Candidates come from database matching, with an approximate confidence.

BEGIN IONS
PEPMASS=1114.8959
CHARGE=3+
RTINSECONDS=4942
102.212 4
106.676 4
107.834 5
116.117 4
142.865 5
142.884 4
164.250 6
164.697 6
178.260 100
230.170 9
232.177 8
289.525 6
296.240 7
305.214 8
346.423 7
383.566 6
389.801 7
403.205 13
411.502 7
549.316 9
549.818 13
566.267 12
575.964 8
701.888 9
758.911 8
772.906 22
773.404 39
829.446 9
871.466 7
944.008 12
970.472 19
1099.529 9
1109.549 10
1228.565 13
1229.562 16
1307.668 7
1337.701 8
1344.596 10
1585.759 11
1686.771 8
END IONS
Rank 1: (tmtpro)-NMK(tmtpro)DEGFNITAGIDEETGFVYGGNR
Conf.: 90%
Precursor error: +5.2 ppm | Matched intensity: 40% | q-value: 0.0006 | Taxon: Mus musculus | Neutral mass: 3341.666 Da | Stretches of unproven order: N1-D4, E5-N8, T10-G12, I13-D14, T17-V20, G22-R25
Fragment annotation:
305.21 → tag ion
403.21 → y4+
549.32 → b4++
566.27 → y5+
772.91 → b8++
773.40 → b8++ isotope
829.45 → b9++
871.47 → b10-NH3++
944.01 → b12++
970.47 → y9+
1099.53 → y10+
1228.57 → y11+
1229.56 → y11+ isotope

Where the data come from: The sample derives from Mus musculus. Recorded for this sample: material: heart. Proteins were subjected to digestion with trypsin. Spectra were recorded on Orbitrap Fusion Lumos using HCD fragmentation.